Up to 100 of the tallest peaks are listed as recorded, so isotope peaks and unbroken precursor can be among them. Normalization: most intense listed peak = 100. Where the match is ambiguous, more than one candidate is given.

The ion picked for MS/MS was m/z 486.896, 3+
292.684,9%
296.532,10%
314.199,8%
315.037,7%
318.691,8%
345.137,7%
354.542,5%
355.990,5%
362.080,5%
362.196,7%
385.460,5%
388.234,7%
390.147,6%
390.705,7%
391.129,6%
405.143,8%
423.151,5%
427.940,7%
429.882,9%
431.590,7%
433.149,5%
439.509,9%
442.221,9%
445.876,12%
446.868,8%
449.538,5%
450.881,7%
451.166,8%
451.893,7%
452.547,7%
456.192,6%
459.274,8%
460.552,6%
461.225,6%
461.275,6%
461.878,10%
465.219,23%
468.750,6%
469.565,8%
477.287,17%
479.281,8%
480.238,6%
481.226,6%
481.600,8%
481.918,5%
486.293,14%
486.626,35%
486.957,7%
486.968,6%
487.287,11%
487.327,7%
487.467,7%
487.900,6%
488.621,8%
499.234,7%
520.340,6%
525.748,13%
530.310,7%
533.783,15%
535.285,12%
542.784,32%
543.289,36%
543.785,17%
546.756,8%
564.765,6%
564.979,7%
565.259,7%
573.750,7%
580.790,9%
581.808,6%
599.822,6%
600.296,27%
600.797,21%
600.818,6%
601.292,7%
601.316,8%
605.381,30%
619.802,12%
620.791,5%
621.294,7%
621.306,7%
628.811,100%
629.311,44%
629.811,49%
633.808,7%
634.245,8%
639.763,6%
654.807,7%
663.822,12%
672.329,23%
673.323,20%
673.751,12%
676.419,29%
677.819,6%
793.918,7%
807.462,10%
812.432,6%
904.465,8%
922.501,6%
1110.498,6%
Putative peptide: DSGDYNMAKAKMK
Confidence: 0.99
Alternative assignments: nothing close
Theoretical neutral mass: 1457.6643 Da | Intensity explained: 43% | Backbone bonds with an ion: 8 of 12
Fragment matches: 423.151 (internal SGDY) | 459.274 (y4-H2O) | 477.287 (y4) | 481.226 (precursor-NH3³⁺) | 542.784 (y9²⁺) | 543.289 (y9²⁺ iso1) | 543.785 (y9²⁺ iso2) | 600.296 (y10²⁺) | 600.797 (y10²⁺ iso1) | 605.381 (y5) | 619.802 (y11-H2O²⁺) | 628.811 (y11²⁺) | 629.311 (y11²⁺ iso1) | 629.811 (y11²⁺ iso2) | 663.822 (y12-NH3²⁺) | 672.329 (y12²⁺) | 676.419 (y6) | 807.462 (y7) | 904.465 (y8-NH3)

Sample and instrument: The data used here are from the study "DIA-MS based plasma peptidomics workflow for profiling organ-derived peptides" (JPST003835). The analysed material came from Mus musculus. Endogenous peptide extraction from mouse plasma (6 µL equivalent) and organs (400 µg equivalent); timsTOF HT LC-MS with DDA and DIA acquisition; some liver DDA runs compare precursor charge ranges 1-5 and 2-5. Sample conditions: material: kidney; extract: endogenous peptide extract. These are peptides measured without any protease digest. MS instrument: timsTOF HT.